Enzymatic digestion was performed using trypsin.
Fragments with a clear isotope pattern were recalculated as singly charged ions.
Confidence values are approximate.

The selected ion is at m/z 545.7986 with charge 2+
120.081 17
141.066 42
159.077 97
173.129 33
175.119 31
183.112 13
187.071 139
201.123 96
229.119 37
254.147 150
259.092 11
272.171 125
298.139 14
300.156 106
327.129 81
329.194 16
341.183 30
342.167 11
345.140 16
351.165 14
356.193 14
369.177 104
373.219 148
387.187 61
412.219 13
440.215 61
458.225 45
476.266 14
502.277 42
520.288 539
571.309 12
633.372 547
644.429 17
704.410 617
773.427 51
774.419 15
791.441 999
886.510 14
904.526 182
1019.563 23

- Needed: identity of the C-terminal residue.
  Arginine (R).

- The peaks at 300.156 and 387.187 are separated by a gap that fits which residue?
  The peaks are 87.031 apart, matching serine (S) with residue mass 87.032.

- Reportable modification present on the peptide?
  No modification to report.

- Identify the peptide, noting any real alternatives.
  ADLSALFTPR (prob. 0.99)

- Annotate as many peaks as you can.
  791.44 [y7], 704.41 [y6], 633.37 [y5], 520.29 [y4], 904.53 [y8], 373.22 [y3], 187.07 [b2], 272.17 [y2], 300.16 [b3], 369.18 [b4-H2O], 159.08 [a2], 201.12 [int LS], 440.22 [b5-H2O], 387.19 [b4], 773.43 [y7-H2O], 458.23 [b5], 502.28 [y4-H2O], 229.12 [int DL], 173.13 [int LS-CO], 175.12 [y1], 120.08 [imm(F)], 774.42 [y7-NH3], 356.19 [y3-NH3], 886.51 [y8-H2O], 183.11 [int LS-H2O], 571.31 [b6]

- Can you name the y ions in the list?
  y1, y2, y3, y4, y5, y6, y7 and y8.

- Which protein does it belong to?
  Protein flightless-1 (LOC118268987, A0A9R0F3I9, Spodoptera frugiperda), residues 857 to 866; it is shared, with other genes numbering 2.

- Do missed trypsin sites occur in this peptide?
  It has none.

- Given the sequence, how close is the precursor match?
  A theoretical m/z of 545.7982 puts the error at +0.7 ppm.